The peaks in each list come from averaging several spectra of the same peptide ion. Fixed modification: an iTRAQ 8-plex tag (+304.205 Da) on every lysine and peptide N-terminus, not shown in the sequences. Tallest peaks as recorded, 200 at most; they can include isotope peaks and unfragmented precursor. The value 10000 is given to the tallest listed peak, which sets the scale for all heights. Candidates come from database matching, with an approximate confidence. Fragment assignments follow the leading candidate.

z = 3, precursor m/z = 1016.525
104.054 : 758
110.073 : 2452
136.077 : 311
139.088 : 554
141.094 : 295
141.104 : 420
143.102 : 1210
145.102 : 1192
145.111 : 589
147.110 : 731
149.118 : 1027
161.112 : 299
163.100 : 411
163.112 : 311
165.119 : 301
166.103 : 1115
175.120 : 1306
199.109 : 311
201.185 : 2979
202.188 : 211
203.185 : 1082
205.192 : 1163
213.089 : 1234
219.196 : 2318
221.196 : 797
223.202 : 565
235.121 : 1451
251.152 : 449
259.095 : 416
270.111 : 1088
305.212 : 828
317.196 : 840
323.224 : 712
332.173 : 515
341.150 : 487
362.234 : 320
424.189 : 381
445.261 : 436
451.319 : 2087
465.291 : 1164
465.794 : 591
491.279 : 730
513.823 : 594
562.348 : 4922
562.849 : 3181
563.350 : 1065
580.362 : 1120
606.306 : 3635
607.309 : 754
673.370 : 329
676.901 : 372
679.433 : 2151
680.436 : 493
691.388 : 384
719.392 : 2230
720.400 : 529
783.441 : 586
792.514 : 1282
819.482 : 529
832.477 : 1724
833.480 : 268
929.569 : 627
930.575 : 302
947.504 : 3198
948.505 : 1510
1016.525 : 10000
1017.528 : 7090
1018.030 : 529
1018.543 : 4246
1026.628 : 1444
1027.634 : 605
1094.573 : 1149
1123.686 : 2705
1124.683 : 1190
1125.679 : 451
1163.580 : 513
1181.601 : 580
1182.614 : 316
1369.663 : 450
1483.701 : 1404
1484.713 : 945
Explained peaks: 451.319 y_1 +K | 580.362 y_2 +E | 679.433 y_3 +V | 792.514 y_4 +I | 929.569 y_5 +H | 465.291 y_5++ | 1026.628 y_6 +P | 513.823 y_6++ | 1123.686 y_7 +P | 562.348 y_7++ | 676.901 y_10++ +GAT | 362.234 b_1 +G | 491.279 b_2 +E | 606.306 b_3 +D | 719.392 b_4 +I | 832.477 b_5 +I | 947.504 b_6 +D | 1094.573 b_7 +F | 1181.601 b_8 +S | 1369.663 b_10 +MG | 1483.701 b_11 +N | 1163.580 b_8-H2O | 691.388 a_4 | 1016.525 p+++ | 199.109 int TP | 213.089 int PD | 235.121 int PH | 251.152 int HI | 270.111 int PDG | 332.173 int PPH | 341.150 int PDGA | 445.261 int PPHI | 673.370 int PPHIVE | 104.054 imm(M) | 110.073 imm(H) | 305.212 whole tag | 465.794 y_5++ isotope | 562.849 y_7++ isotope | 563.350 y_7++ 2nd isotope | 607.309 b_3 isotope | 680.436 y_3 isotope | 720.400 b_4 isotope | 833.480 b_5 isotope | 930.575 y_5 isotope | 948.505 b_6 isotope | 1027.634 y_6 isotope | 1124.683 y_7 isotope | 1125.679 y_7 2nd isotope | 1182.614 b_8 isotope | 1484.713 b_11 isotope
Peptide matches:
  GEDIIDFSMGNPDGATPPHIVEK: 99%
Modifications: only the fixed ones; Formula: C120[13C]14H211N33[15N]2O43S; Taxon: Escherichia coli; Stretches of unproven order: M9-G10, P12-D13, G14-T16

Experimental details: Species: Escherichia coli. Precursor fragmentation: HCD.